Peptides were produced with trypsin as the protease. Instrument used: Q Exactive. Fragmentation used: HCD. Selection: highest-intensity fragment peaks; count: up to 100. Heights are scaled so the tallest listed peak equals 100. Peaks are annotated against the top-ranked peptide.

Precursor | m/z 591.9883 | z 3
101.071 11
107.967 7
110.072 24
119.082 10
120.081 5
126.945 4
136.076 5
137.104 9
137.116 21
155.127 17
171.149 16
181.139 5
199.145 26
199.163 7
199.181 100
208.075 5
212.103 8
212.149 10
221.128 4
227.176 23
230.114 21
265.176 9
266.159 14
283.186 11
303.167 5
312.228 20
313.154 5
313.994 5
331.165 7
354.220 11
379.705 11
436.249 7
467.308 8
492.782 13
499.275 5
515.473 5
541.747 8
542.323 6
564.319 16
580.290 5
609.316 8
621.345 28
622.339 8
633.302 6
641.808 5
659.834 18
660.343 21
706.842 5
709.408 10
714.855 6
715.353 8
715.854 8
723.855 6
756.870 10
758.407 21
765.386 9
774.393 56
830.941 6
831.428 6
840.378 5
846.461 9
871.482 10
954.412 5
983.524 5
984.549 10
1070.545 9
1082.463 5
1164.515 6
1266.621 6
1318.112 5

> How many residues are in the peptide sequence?
Number of residues: 15.

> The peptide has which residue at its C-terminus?
That is lysine (K).

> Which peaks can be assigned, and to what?
199.181 [a2]; 774.393 [y13++]; 110.072 [immonium H]; 227.176 [b2]; 137.116 [y1-H2O]; 230.114 [int. TQ]; 659.834 [y11++]; 155.127 [y1]; 266.159 [y2-NH3]; 354.220 [y3]; 101.071 [immonium Q]; 283.186 [y2]; 709.408 [y6]; 846.461 [y7]; 265.176 [y2-H2O]; 765.386 [y13-H2O++]; 1070.545 [y9]; 467.308 [y4]; 715.854 [y12-NH3++ iso1]; 715.353 [y12-NH3++]; 609.316 [y10++]; 212.103 [int. TQ-H2O]; 830.941 [y14++]; 714.855 [y12-H2O++]; 120.081 [immonium F]; 983.524 [y8]

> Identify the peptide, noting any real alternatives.
LITQTFSHHNQLAQK(+8.01) (prob. 99%)

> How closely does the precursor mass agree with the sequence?
The error is +1.0 ppm, given a calculated m/z of 591.9877.

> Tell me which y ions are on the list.
y1, y2, y3, y4, y6, y7, y8, y9, y10, y11, y13 and y14.